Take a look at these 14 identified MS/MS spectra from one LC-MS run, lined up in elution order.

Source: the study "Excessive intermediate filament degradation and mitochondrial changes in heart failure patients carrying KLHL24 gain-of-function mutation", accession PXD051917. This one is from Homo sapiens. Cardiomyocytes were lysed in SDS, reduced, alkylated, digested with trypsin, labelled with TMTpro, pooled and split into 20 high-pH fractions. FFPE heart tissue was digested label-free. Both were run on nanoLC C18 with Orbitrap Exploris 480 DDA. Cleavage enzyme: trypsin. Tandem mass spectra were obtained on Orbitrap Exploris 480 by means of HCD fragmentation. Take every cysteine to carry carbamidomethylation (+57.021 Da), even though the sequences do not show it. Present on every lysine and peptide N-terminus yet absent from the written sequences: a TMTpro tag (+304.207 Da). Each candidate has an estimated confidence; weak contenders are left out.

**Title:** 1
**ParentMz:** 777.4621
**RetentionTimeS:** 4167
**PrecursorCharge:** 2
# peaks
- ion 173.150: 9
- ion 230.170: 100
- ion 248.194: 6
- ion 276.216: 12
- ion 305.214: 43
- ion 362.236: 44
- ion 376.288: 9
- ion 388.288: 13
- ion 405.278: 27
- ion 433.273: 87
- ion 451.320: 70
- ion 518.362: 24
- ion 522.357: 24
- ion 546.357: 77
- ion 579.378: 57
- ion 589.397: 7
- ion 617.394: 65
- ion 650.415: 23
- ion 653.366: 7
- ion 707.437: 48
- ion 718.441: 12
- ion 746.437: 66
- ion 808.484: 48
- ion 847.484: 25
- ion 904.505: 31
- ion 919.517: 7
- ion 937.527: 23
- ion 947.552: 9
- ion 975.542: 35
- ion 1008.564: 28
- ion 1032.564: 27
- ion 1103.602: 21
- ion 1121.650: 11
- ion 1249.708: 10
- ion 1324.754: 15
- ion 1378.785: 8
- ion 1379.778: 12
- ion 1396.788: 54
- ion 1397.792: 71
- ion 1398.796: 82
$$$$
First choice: GALAETGAGAK (confidence 99%)
Precursor mass error: +1.7 ppm
Explained intensity: 70%
Backbone bonds with an ion: 10 of 10
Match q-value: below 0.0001
Matched peaks:
ion	m/z
b2	433.27
b3	546.36
y1	451.32
b5	746.44
b4	617.39
y3	579.38
y5	707.44
y6	808.48
b1	362.24
tag ion	305.21
b8	975.54
b7	904.51
y8	1008.56
a2	405.28
b9	1032.56
b6	847.48
y2	522.36
a3	518.36
y4	650.42
y7	937.53
b10	1103.60
a5	718.44
y9	1121.65
a8	947.55
y7-H2O	919.52
a4	589.40

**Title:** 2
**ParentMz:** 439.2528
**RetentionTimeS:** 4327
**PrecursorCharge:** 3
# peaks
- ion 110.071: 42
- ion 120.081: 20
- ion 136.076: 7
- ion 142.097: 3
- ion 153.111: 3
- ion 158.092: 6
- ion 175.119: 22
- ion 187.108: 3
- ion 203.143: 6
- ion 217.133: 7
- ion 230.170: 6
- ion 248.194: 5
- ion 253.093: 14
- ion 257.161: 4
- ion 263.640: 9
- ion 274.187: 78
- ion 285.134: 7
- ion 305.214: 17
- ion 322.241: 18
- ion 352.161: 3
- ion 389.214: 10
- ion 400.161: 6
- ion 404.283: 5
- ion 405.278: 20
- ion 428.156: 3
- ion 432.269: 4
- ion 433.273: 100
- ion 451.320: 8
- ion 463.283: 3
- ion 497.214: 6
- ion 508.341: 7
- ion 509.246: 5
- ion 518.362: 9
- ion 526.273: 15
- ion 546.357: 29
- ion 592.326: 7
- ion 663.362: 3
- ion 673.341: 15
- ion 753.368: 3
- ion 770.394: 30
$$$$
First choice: QIPFHDVR (confidence 99%)
Precursor mass error: -0.3 ppm
Explained intensity: 83%
Backbone bonds with an ion: 7 of 7
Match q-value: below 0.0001
Matched peaks:
ion	m/z
b1	433.27
y2	274.19
immonium H	110.07
y6	770.39
b2	546.36
y1	175.12
immonium F	120.08
a1	405.28
tag ion	305.21
y4	526.27
y5	673.34
internal HD	253.09
y3	389.21
y4++	263.64
a2	518.36
internal FH	285.13
internal PFHD	497.21
internal FHD	400.16
y1-NH3	158.09
y4-NH3	509.25
y2-NH3	257.16
internal HDV	352.16
y6-NH3	753.37

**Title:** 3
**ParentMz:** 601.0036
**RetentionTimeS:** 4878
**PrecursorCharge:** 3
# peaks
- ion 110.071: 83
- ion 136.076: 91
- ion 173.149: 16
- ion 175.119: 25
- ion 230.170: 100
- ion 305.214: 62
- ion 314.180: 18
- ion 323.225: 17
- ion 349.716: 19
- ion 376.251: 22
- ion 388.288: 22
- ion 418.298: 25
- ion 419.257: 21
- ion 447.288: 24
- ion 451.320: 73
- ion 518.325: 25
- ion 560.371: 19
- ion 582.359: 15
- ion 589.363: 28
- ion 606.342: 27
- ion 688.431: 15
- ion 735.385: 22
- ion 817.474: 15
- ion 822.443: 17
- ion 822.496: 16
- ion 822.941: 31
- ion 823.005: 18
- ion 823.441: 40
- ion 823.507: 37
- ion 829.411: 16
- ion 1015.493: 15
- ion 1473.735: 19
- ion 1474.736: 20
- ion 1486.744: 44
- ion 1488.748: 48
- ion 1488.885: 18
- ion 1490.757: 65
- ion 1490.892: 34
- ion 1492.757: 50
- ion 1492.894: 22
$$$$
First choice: NVALDRDMMK (confidence 90%)
Precursor mass error: +0.4 ppm
Explained intensity: 18%
Backbone bonds with an ion: 6 of 9
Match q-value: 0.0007
Matched peaks:
ion	m/z
y1	451.32
tag ion	305.21
b3	589.36
b2	518.33
b1	419.26
y2	582.36
b5	817.47

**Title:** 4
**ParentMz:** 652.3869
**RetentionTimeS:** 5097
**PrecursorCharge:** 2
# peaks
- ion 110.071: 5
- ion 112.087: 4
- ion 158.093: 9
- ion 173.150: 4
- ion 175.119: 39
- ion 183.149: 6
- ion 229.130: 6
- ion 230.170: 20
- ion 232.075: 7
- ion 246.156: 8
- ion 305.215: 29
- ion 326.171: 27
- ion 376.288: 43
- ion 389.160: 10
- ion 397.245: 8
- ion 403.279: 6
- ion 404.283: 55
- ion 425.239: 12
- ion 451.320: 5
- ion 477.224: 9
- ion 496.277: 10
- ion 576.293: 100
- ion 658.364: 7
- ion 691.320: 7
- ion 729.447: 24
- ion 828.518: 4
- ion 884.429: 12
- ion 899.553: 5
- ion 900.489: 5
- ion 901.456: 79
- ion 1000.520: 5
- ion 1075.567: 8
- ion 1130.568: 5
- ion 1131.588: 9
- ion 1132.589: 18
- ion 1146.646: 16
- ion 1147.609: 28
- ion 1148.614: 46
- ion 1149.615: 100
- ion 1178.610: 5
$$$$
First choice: VLEAAAQAAR (confidence 90%)
Precursor mass error: +0.9 ppm
Explained intensity: 25%
Backbone bonds with an ion: 4 of 9
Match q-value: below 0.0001
Matched peaks:
ion	m/z
b1	404.28
a1	376.29
y1	175.12
tag ion	305.22
y1-NH3	158.09
y2	246.16
y7	658.36
y2-NH3	229.13
y9	900.49
immonium R-NH3	112.09
Probably mixed in: VPLDVACAR (2+), giving y4 477.22, y5 576.29, y6 691.32, b4 729.45, b5 828.52, b6 899.55, y8 901.46

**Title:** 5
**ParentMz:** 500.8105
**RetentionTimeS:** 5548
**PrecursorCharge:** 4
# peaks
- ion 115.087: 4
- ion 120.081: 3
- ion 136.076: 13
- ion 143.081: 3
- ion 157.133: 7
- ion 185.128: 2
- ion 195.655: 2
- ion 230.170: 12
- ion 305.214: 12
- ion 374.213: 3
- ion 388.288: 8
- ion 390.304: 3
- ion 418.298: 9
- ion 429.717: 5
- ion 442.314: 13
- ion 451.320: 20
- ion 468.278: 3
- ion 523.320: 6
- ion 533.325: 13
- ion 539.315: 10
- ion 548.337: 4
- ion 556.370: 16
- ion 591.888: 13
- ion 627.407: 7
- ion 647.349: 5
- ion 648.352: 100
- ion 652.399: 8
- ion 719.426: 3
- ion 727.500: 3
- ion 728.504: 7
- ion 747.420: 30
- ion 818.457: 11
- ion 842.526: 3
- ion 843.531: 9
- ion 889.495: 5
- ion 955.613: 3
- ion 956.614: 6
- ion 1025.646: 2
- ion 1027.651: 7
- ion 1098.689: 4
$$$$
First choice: IDDVAALDKK (confidence 99%)
Precursor mass error: -0.3 ppm
Explained intensity: 69%
Backbone bonds with an ion: 8 of 9
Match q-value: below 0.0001
Matched peaks:
ion	m/z
b3	648.35
b4	747.42
y1	451.32
y4++	556.37
y2++	442.31
y5++	591.89
b2	533.33
tag ion	305.21
b5	818.46
b1	418.30
y6++	627.41
internal AL-CO	157.13
b6	889.50
internal AA-CO	115.09
internal DK	548.34
a1	390.30
a4	719.43
internal AA	143.08
internal AL	185.13

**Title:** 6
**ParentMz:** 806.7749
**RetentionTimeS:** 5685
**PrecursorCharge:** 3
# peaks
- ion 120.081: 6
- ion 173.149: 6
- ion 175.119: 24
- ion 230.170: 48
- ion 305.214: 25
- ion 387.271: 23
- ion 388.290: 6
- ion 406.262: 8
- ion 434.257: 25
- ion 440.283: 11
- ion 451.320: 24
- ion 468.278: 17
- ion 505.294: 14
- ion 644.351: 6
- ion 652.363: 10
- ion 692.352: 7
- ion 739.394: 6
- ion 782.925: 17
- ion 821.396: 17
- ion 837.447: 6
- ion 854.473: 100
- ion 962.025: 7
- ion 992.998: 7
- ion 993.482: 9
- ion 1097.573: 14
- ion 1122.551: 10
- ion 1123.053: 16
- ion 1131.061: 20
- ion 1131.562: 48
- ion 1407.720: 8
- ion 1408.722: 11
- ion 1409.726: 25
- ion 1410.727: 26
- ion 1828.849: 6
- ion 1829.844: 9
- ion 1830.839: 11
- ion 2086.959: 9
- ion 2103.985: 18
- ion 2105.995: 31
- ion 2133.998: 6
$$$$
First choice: YPVAGYRPLQDPPSADLVR (confidence 90%)
Precursor mass error: +0.0 ppm
Explained intensity: 33%
Backbone bonds with an ion: 4 of 18
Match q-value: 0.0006
Matched peaks:
ion	m/z
y8	854.47
tag ion	305.21
y1	175.12
y3	387.27
b1	468.28
b11++	782.93
a1	440.28
y8-NH3	837.45
internal PVAGYR	644.35

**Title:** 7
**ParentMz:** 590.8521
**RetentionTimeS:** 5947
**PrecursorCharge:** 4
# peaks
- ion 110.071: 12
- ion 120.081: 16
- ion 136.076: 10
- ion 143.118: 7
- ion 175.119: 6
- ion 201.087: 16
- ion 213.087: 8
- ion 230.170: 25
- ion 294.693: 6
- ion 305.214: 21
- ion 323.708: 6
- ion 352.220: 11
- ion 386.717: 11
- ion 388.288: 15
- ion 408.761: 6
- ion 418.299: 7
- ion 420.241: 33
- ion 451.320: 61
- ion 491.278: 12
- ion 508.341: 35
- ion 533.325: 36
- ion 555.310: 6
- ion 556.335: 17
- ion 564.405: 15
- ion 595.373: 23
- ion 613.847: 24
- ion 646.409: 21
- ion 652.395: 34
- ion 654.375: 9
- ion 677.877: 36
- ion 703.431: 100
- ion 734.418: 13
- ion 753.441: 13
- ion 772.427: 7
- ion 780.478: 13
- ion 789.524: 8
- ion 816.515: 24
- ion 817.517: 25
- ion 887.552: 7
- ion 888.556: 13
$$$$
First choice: DATSKDQLISELK (confidence 99%)
Precursor mass error: +0.5 ppm
Explained intensity: 32%
Backbone bonds with an ion: 9 of 12
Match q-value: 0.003
Matched peaks:
ion	m/z
y1	451.32
b7++	677.88
b1	420.24
b6++	613.85
tag ion	305.21
b5++	556.34
y2	564.41
y4	780.48
b8++	734.42
b2	491.28
Probably mixed in: DIIGLAETGSGK (3+), giving y2 508.34, b2 533.33, y3 595.37, b3 646.41, y4 652.40, b4 703.43, y5 753.44, b5 816.52, b6 887.55

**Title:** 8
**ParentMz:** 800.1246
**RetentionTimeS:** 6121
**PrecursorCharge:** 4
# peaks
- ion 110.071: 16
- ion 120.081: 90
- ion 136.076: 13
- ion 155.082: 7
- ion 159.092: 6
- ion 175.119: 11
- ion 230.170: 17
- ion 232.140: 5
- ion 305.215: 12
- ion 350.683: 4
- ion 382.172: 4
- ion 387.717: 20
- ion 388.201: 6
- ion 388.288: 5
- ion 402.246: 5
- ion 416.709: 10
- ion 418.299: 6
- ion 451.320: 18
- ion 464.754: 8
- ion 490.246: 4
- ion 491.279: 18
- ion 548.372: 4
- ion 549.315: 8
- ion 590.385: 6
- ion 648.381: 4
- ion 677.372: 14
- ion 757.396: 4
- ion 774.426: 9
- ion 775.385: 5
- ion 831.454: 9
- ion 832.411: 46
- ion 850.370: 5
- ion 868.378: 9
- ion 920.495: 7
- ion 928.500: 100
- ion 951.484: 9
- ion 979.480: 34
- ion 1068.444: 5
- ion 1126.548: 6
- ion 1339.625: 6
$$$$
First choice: CDNSSMSLQMGYTQGANQSGQVFGLGR (confidence 90%)
Precursor mass error: +1.0 ppm
Explained intensity: 31%
Backbone bonds with an ion: 7 of 26
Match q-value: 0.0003
Matched peaks:
ion	m/z
immonium F	120.08
immonium Y	136.08
tag ion	305.22
y1	175.12
b5	868.38
y5	549.32
y9	920.50
y4	402.25
y2	232.14
b7-H2O	1068.44
b5-H2O	850.37
y6	648.38

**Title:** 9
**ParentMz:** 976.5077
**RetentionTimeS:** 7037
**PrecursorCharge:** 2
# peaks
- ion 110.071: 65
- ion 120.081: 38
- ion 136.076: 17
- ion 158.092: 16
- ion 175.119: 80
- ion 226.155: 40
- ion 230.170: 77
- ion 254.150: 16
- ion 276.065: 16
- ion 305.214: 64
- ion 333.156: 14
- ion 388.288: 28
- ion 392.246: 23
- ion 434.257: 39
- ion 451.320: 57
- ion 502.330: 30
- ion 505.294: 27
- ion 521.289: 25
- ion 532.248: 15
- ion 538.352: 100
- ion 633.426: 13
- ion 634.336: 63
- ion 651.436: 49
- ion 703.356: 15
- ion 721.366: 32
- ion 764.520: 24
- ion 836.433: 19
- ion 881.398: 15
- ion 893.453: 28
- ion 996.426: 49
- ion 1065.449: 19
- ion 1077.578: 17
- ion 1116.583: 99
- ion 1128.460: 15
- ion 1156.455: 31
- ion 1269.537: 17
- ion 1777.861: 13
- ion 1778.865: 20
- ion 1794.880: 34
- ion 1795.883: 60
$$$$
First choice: SELSDGIAMLVAGNDR (confidence 90%)
Precursor mass error: +0.2 ppm
Explained intensity: 27%
Backbone bonds with an ion: 7 of 15
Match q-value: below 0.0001
Matched peaks:
ion	m/z
y11	1116.58
y1	175.12
tag ion	305.21
b6	893.45
b2	521.29
b1	392.25
b5	836.43
b8	1077.58
y1-NH3	158.09
y5	532.25

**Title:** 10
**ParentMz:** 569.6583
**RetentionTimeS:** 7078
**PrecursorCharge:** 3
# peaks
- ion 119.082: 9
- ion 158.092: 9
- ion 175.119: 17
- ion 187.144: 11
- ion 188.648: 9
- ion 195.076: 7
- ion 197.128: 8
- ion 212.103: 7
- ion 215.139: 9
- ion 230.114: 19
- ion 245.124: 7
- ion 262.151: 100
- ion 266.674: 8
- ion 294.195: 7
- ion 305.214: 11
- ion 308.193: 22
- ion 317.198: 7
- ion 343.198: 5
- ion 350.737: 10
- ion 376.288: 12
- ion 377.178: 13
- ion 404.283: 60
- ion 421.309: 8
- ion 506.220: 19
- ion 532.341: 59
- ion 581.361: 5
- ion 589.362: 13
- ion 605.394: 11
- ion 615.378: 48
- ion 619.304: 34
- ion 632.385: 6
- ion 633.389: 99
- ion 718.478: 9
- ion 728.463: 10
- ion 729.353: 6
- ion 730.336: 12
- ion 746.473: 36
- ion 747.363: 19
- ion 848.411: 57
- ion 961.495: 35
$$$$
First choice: VQTIITQLEDSR (confidence 99%)
Precursor mass error: -0.3 ppm
Explained intensity: 87%
Backbone bonds with an ion: 11 of 11
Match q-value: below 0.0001
Matched peaks:
ion	m/z
y2	262.15
b3	633.39
b1	404.28
b2	532.34
y7	848.41
b3-H2O	615.38
b4	746.47
y8	961.50
y5	619.30
y6	747.36
y4	506.22
internal QT	230.11
y1	175.12
y3	377.18
a1	376.29
y6-NH3	730.34
a3	605.39
tag ion	305.21
internal TI-CO	187.14
b4-H2O	728.46
y1-NH3	158.09
internal TI	215.14
a4	718.48
internal TI-H2O	197.13
internal QT-H2O	212.10
y2-NH3	245.12
y6-H2O	729.35
internal QTI	343.20

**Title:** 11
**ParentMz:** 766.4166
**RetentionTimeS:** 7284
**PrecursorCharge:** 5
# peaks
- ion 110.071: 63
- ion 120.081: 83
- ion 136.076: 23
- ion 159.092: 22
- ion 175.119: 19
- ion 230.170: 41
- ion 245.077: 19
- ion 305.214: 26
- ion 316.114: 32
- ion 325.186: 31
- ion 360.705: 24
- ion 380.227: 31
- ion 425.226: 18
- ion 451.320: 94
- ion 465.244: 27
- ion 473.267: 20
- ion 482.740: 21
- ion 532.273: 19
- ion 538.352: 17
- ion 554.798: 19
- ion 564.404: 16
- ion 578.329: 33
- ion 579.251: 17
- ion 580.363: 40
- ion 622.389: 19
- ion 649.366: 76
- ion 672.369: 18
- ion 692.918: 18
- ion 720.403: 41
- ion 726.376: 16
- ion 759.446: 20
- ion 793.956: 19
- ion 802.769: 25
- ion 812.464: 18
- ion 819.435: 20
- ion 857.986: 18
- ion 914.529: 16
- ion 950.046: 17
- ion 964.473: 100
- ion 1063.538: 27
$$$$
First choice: CLAAEDVVFIGPDTHAIQAMGDKIESK (confidence 99%)
Precursor mass error: +1.2 ppm
Explained intensity: 62%
Backbone bonds with an ion: 14 of 26
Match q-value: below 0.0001
Matched peaks:
ion	m/z
b6	964.47
y1	451.32
immonium F	120.08
b3	649.37
immonium H	110.07
b4	720.40
b2	578.33
internal AED	316.11
b1	465.24
b7	1063.54
tag ion	305.21
y17+++	802.77
internal ED	245.08
y9++	793.96
y7++	692.92
y10++	857.99
y2	538.35
y12++	950.05
y11++	914.53

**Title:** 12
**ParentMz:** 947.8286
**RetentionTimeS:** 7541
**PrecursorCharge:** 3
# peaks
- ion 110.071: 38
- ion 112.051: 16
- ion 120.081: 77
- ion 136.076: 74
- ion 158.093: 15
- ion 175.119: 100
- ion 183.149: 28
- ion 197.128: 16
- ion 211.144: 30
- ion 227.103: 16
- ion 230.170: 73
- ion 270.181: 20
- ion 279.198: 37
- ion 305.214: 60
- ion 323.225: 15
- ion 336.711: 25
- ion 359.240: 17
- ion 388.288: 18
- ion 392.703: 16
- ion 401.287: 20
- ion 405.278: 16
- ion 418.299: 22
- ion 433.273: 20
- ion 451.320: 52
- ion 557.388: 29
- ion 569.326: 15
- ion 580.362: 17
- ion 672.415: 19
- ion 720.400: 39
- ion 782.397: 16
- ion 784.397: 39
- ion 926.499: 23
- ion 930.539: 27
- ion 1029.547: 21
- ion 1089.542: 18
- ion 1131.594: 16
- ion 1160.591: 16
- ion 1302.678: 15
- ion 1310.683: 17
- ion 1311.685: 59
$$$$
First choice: QM(+15.99)GFPLIYVEAEQVEDDRLLR (confidence 90%)
Precursor mass error: -2.2 ppm
Explained intensity: 59%
Backbone bonds with an ion: 7 of 20
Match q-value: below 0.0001
Matched peaks:
ion	m/z
y1	175.12
immonium F	120.08
immonium Y	136.08
tag ion	305.21
b4-CH4SO	720.40
b4	784.40
y4++	279.20
internal PL	211.14
y4	557.39
internal PL-CO	183.15
b6-CH4SO	930.54
y5++	336.71
parent-CH4SO+++	926.50
y17++	1029.55
y3	401.29
b1	433.27
y5	672.42
y19++	1131.59
a1	405.28
y1-NH3	158.09

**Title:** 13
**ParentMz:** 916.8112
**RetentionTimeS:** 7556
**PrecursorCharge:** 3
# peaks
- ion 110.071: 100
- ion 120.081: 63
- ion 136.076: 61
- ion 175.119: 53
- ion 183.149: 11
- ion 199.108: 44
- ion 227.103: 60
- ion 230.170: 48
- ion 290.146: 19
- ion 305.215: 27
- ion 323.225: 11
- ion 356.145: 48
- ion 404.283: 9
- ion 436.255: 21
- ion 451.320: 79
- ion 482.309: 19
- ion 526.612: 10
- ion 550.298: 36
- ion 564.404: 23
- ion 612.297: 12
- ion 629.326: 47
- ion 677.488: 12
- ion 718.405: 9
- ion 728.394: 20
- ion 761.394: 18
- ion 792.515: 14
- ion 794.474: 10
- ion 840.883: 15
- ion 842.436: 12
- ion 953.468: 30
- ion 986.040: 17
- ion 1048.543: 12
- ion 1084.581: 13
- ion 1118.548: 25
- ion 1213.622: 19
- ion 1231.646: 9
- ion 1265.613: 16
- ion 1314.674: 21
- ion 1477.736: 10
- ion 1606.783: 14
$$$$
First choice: MNPNLEDFHYDYIDLLK (confidence 99%)
Precursor mass error: -0.3 ppm
Explained intensity: 46%
Backbone bonds with an ion: 10 of 16
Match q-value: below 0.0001
Matched peaks:
ion	m/z
immonium H	110.07
y1	451.32
immonium F	120.08
immonium Y	136.08
b2	550.30
tag ion	305.22
b7	1118.55
y2	564.40
b1	436.26
b4	761.39
b8	1265.61
b11++	840.88
y4	792.52
y3	677.49

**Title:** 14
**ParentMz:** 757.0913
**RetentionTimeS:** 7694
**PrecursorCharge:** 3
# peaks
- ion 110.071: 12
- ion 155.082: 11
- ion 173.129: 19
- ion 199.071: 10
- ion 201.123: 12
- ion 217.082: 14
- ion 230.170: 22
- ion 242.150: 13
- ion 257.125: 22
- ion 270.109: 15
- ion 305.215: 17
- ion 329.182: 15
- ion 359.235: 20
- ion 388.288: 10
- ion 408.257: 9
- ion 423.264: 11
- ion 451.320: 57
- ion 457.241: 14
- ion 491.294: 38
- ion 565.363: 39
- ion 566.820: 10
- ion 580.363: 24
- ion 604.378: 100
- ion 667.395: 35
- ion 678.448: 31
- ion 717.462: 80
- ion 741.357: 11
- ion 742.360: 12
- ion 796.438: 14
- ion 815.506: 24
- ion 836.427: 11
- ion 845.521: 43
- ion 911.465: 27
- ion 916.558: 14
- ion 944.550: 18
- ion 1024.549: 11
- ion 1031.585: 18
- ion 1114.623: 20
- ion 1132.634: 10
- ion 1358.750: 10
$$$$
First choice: WIIQADTLLDESEK (confidence 99%)
Precursor mass error: +1.0 ppm
Explained intensity: 60%
Backbone bonds with an ion: 13 of 13
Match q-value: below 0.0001
Matched peaks:
ion	m/z
b2	604.38
b3	717.46
y1	451.32
b4	845.52
b1	491.29
y3	667.40
y5	911.47
y2	580.36
b7-H2O	1114.62
b6	1031.59
tag ion	305.22
internal DT	217.08
y4	796.44
b5	916.56
internal IQ	242.15
y6	1024.55
b7	1132.63
internal DT-H2O	199.07